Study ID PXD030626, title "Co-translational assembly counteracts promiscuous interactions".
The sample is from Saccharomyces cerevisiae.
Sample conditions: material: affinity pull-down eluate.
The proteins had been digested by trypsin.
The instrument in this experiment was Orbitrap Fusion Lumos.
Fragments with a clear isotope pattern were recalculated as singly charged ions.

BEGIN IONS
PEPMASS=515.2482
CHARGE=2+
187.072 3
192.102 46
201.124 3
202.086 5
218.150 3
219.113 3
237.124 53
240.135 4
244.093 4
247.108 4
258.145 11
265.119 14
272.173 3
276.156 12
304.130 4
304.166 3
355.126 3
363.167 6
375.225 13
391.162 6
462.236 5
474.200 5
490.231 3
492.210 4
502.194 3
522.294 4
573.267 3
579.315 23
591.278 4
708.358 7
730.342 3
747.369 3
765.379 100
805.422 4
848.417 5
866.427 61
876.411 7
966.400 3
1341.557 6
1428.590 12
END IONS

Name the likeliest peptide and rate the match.
- YTGEGFVEK	very high

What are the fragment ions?
int. GE: 187.072
a2: 237.124
int. GEG: 244.093
b2-H2O: 247.108
y2-H2O: 258.145
b2: 265.119
y2: 276.156
b3-H2O: 304.130
int. GFV: 304.166
y3: 375.225
int. GEGF: 391.162
y4: 522.294
y5: 579.315
y6: 708.358
y7-H2O: 747.369
y7: 765.379
y8-H2O: 848.417
y8: 866.427

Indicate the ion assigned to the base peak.
mz=765.379; ion=y7; description=the last 7 residues (GEGFVEK), charge 1+